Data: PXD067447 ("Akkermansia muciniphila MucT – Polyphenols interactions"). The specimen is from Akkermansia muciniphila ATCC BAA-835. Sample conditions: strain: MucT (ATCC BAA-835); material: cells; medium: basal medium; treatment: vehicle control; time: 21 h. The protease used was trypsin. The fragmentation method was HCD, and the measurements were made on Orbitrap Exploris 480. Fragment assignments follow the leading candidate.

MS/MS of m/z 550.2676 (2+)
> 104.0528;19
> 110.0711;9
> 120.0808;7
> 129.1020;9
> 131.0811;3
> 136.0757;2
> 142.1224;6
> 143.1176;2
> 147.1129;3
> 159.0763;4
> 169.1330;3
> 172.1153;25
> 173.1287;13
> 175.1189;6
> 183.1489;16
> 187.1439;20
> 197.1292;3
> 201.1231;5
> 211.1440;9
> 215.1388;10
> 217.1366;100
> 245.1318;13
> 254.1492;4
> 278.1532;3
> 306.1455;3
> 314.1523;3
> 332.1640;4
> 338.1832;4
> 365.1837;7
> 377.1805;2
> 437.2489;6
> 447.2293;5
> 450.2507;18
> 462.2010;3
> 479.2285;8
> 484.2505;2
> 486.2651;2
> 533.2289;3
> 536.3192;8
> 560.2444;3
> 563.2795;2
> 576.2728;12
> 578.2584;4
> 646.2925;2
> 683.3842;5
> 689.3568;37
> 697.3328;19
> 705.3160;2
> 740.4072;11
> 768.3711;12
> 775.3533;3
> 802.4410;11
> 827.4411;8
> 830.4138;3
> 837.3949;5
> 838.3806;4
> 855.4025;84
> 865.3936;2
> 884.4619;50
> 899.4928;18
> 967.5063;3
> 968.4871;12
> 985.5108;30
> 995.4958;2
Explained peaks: 147.1129 [y1] | 278.1532 [y2] | 365.1837 [y3] | 479.2285 [y4] | 697.3328 [y6] | 768.3711 [y7] | 855.4025 [y8] | 968.4871 [y9] | 245.1318 [b2] | 332.1640 [b3] | 129.1020 [y1-H2O] | 462.2010 [y4-NH3] | 837.3949 [y8-H2O] | 838.3806 [y8-NH3] | 314.1523 [b3-H2O] | 217.1366 [a2] | 131.0811 [int SA-CO] | 159.0763 [int SA] | 173.1287 [int IS-CO] | 201.1231 [int IS] | 306.1455 [int SAF] | 377.1805 [int SAFA] | 104.0528 [imm. M] | 120.0808 [imm. F]
Assignment: MISAFANSMK
Certainty: 99%
PTMs: none | Chemical formula: C47H78N12O14S2 | Monoisotopic mass: 1098.5202 Da | Mass error: +0.4 ppm | Explained intensity: 48% | Bond coverage: 8 of 9 | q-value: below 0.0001 | Measured neutral mass: 1098.521 Da
Another precursor seems to contribute: ITGSGFVVYR, 2+, precursor 549.80. Ions: 175.1189 [y1] | 215.1388 [b2] | 338.1832 [y2] | 437.2489 [y3] | 536.3192 [y4] | 563.2795 [b6] | 683.3842 [y5] | 740.4072 [y6] | 827.4411 [y7] | 884.4619 [y8] | 985.5108 [y9]